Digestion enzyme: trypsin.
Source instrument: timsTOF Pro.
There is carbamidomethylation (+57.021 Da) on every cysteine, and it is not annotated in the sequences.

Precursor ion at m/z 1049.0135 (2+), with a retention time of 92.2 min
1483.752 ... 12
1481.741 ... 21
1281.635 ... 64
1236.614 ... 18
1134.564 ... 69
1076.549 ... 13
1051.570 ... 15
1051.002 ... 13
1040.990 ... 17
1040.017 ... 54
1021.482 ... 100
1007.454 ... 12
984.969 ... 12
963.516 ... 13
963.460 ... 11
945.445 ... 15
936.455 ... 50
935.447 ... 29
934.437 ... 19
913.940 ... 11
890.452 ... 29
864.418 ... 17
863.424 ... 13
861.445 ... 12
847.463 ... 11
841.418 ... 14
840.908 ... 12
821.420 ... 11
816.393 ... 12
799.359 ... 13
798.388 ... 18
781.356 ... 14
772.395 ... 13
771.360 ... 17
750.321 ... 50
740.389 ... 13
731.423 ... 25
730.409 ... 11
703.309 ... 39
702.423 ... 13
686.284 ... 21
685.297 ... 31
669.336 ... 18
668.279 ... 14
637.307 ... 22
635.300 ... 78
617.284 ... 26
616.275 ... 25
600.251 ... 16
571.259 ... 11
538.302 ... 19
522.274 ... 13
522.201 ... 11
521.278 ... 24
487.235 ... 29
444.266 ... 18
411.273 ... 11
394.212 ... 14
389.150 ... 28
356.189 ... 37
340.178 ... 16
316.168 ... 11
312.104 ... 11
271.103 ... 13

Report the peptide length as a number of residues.
The peptide is 18 residues long.

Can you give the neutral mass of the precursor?
(m/z − 1.00728) × 2 = 2096.012 Da.

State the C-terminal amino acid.
Lysine, symbol K.

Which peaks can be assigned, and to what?
- b(3), 356.189
- int(QME), 389.150
- b(4), 487.235
- b(5), 616.275
- y(5), 635.300
- b(6)-H2O, 685.297
- b(6)-NH3, 686.284
- b(6), 703.309
- y(6), 750.321
- b(7)-H2O, 798.388
- b(7)-NH3, 799.359
- b(7), 816.393
- y(7), 863.424
- y(8), 934.437
- y(16)++, 935.447
- b(8)-H2O, 945.445
- b(8), 963.460
- y(9), 1021.482
- p-H2O++, 1040.017
- b(9), 1076.549
- y(10), 1134.564
- y(11), 1281.635
- y(13), 1481.741

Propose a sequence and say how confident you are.
  LNQMESIFLSALDMYGHK - 0.99